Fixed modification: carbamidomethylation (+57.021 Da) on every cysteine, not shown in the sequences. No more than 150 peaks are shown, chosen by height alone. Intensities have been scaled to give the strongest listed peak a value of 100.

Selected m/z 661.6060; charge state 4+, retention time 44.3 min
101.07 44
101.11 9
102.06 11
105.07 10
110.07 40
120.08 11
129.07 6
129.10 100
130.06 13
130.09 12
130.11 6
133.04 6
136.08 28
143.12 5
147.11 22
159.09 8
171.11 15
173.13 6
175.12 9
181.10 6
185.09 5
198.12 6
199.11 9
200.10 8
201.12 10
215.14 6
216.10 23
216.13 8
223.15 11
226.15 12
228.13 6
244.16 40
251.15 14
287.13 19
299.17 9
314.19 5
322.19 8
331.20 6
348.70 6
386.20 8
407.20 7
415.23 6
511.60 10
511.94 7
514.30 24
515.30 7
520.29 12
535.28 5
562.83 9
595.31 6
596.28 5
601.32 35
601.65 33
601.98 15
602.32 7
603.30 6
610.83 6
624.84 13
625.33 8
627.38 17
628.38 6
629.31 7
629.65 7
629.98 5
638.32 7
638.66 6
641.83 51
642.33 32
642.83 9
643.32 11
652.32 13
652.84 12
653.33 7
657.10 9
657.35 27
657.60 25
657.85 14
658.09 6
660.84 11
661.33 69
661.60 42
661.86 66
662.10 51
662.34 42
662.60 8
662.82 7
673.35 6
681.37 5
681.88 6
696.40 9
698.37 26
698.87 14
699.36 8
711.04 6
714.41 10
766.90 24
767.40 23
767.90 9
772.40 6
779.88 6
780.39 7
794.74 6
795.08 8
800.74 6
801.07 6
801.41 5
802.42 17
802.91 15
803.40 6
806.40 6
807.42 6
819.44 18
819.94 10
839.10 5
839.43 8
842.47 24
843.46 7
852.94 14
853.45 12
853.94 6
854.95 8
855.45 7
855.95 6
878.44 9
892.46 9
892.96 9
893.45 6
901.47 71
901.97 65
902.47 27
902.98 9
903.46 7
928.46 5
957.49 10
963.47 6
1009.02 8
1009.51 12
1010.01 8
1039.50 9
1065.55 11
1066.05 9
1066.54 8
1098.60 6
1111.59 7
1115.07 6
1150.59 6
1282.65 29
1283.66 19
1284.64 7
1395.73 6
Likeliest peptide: KSQAVLSQPTAHLPQERPASWSPK, probability 99%
Modifications: none; Intensity explained: 66%; Protein's organism: Homo sapiens; Precursor neutral mass: 2642.395 Da; Stretches of unproven order: P14-R17, P18-W21
Labelled peaks: y1 at 147.11 | y2 at 244.16 | y3 at 331.20 | y7 at 772.40 | y11 at 1282.65 | y11²⁺ at 641.83 | y12 at 1395.73 | y12²⁺ at 698.37 | y13²⁺ at 766.90 | y13³⁺ at 511.60 | y14²⁺ at 802.42 | y14³⁺ at 535.28 | y15²⁺ at 852.94 | y16²⁺ at 901.47 | y16³⁺ at 601.32 | y18²⁺ at 1009.02 | y19²⁺ at 1065.55 | y20²⁺ at 1115.07 | y21²⁺ at 1150.59 | y23³⁺ at 839.10 | b2 at 216.13 | b4 at 415.23 | b5 at 514.30 | b6 at 627.38 | b6²⁺ at 314.19 | b7 at 714.41 | b8 at 842.47 | b11 at 1111.59 | b12²⁺ at 624.84 | b13²⁺ at 681.37 | b22³⁺ at 800.74 | y1-H2O at 129.10 | y1-NH3 at 130.09 | y2-H2O at 226.15 | y16-H2O²⁺ at 892.46 | b2-H2O at 198.12 | b2-NH3 at 199.11 | b7-H2O at 696.40 | b7-H2O²⁺ at 348.70 | a1 at 101.11 | p-H2O⁴⁺ at 657.10 | p-NH3⁴⁺ at 657.35 | p⁴⁺ at 661.60 | int AV-CO at 143.12 | int AV at 171.11 | int LS-CO at 173.13 | int SP at 185.09 | int QA at 200.10 | int LS at 201.12 | int SQ at 216.10 | int HL-CO at 223.15 | int HL at 251.15 | int SQA at 287.13 | int QAV at 299.17 | int AHL at 322.19 | int SQAV at 386.20 | int PTAH at 407.20 | Q immonium at 101.07 | E immonium at 102.06 | H immonium at 110.07 | W immonium at 159.09 | y1-H2O iso1 at 130.11 | y13³⁺ iso1 at 511.94 | b5 iso1 at 515.30 | y16³⁺ iso1 at 601.65 | y16³⁺ iso2 at 601.98 | y16³⁺ iso3 at 602.32 | b6 iso1 at 628.38 | y11²⁺ iso1 at 642.33 | y11²⁺ iso2 at 642.83 | p-NH3⁴⁺ iso1 at 657.60 | p-NH3⁴⁺ iso2 at 657.85 | b13²⁺ iso1 at 681.88 | y12²⁺ iso1 at 698.87 | y13²⁺ iso1 at 767.40 | b22³⁺ iso1 at 801.07 | b22³⁺ iso2 at 801.41 | y23³⁺ iso1 at 839.43 | y15²⁺ iso1 at 853.45 | y16-H2O²⁺ iso1 at 892.96 | y16²⁺ iso1 at 901.97 | y16²⁺ iso2 at 902.47 | y16²⁺ iso3 at 902.98 | y18²⁺ iso1 at 1009.51 | y19²⁺ iso1 at 1066.05 | y11 iso1 at 1283.66

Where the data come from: The analysed material came from Homo sapiens. The digest was prepared with trypsin. The experiment used HCD for fragmentation.